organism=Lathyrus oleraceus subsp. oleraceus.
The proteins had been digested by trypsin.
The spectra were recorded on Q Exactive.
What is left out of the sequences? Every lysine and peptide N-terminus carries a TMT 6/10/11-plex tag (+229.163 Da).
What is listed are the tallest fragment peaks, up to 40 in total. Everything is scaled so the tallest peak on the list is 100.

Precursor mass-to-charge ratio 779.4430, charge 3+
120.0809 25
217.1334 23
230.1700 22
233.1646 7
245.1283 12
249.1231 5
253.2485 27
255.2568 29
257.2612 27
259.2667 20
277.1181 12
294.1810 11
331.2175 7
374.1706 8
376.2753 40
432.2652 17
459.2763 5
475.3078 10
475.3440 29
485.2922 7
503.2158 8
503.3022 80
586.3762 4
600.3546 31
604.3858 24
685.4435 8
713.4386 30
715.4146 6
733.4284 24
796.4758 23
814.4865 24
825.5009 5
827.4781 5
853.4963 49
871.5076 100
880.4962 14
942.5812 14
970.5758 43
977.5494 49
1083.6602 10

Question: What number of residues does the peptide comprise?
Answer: The peptide is 17 residues long.

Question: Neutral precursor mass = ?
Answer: 2335.307 Da; that is (m/z − 1.00728) times 3.

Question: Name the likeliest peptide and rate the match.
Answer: TTAPLTGVIFEPFEEVK
Posterior probability: 99%

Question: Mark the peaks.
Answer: 871.5076 = b7; 503.3022 = b3; 853.4963 = b7-H2O; 977.5494 = y6; 970.5758 = b8; 376.2753 = y1; 600.3546 = b4; 713.4386 = b5; 475.3440 = y2; 120.0809 = immonium F; 814.4865 = b6; 604.3858 = y3; 733.4284 = y4; 217.1334 = int(PF-CO); 796.4758 = b6-H2O; 230.1700 = tag ion; 432.2652 = b2; 880.4962 = y5; 942.5812 = a8; 245.1283 = int(PF); 277.1181 = int(FE); 294.1810 = y3-NH3^2; 475.3078 = a3; 1083.6602 = b9; 685.4435 = a5; 374.1706 = int(FEP); 503.2158 = int(EPFE); 331.2175 = b1; 485.2922 = b3-H2O; 715.4146 = y4-H2O; 249.1231 = int(FE-CO); 586.3762 = y3-H2O

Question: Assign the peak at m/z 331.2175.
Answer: Assignment for m/z 331.2175: b1, i.e. the first residue (T), charge 1+.

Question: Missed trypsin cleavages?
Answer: No missed cleavages.

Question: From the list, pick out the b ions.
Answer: b1, b2, b3, b4, b5, b6, b7, b8 and b9.